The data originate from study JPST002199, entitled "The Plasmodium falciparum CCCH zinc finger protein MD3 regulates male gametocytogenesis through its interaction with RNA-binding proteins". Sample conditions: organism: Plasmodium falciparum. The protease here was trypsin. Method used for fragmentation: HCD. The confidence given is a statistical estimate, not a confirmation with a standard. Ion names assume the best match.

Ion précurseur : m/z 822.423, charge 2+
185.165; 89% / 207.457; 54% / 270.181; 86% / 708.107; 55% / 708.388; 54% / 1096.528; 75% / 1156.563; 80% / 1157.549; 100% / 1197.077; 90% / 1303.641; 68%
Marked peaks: y10 (1156.563); y11 +F (1303.641); b2 +(ac)-VK (270.181)
Proposed peptide: (ac)-VKAFSVYISMQNSK
How sure: 50%
Other candidates: VK(ac)AFSVYISMQNSK [10%]
Too few site-determining ions to place the modification firmly.
Neutral mass: 1642.831 Da